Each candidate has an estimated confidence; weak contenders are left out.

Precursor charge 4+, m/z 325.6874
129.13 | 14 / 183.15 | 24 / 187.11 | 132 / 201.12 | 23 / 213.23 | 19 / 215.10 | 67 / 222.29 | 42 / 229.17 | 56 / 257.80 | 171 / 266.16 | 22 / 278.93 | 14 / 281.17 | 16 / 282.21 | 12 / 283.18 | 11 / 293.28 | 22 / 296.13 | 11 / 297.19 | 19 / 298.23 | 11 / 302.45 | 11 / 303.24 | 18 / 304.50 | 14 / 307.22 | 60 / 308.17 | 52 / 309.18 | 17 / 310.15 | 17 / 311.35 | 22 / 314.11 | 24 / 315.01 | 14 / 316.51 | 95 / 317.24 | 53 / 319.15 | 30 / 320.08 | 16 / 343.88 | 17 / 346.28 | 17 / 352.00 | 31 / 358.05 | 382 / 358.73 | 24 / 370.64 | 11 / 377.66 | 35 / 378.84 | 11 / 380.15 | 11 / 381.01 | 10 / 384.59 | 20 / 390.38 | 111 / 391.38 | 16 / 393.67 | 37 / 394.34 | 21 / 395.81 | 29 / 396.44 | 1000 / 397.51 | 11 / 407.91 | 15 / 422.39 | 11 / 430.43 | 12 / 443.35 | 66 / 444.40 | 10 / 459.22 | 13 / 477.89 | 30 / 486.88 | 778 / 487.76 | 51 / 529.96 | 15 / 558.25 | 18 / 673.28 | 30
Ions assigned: [(222.29, "y4^2"), (257.80, "y5^2 +A"), (486.88, "y10^2"), (358.05, "y11^3 +V"), (396.44, "y12^3 +D"), (229.17, "b2 +ID"), (393.67, "b8^2"), (390.38, "y12-H2O^3"), (201.12, "a2")]
Matches:
* IDVSAKGDAPAKK: 0.99
Mass error: +0.8 ppm; Backbone bonds with an ion: 5 of 12; Order not shown by the fragments: S4-D8, P10-K13

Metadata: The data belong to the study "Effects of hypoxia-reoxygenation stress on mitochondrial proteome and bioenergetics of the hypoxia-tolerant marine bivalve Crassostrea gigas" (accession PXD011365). Derived from Magallana gigas. Recorded for this sample: material: gill mitochondria; extract: phosphoprotein-enriched mitochondrial proteins. Enzyme used for proteolysis: trypsin. Low-resolution MS/MS; allow 0.5 m/z on fragment masses.